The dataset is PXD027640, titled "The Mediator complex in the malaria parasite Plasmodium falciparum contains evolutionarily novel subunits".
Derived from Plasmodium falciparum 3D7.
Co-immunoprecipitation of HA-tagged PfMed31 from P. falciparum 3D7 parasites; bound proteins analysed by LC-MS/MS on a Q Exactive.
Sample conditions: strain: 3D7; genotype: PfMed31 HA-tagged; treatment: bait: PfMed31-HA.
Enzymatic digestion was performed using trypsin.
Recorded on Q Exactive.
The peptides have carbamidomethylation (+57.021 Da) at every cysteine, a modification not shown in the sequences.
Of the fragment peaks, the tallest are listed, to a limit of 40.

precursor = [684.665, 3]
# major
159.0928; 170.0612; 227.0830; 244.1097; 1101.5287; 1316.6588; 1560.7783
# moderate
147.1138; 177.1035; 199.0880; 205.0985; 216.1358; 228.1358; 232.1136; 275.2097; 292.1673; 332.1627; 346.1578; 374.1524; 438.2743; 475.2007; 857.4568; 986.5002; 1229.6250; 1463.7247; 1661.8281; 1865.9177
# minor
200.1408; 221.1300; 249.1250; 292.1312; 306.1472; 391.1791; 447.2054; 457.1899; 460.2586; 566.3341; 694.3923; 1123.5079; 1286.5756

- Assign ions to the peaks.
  [(147.11, "y1 +K"), (275.21, "y2 +K"), (438.27, "y3 +Y"), (566.33, "y4 +Q"), (694.39, "y5 +Q"), (857.46, "y6 +Y"), (986.50, "y7 +E"), (1101.53, "y8 +D"), (1229.63, "y9 +K"), (1316.66, "y10 +S"), (1463.72, "y11 +F"), (1560.78, "y12 +P"), (1661.83, "y13 +T"), (1865.92, "y15 +GF"), (244.11, "b2 +WG"), (391.18, "b3 +F"), (177.10, "int(GF-CO)"), (205.10, "int(GF)"), (216.14, "int(SK)"), (221.13, "int(FT-CO)"), (249.13, "int(FT)"), (292.13, "int(YQ)"), (292.17, "int(YK)"), (306.15, "int(GFT)"), (332.16, "int(PFS)"), (460.26, "int(PFSK)"), (159.09, "imm(W)")]

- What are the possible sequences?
  1. WGFTPFSKDEYQQYKK, almost certain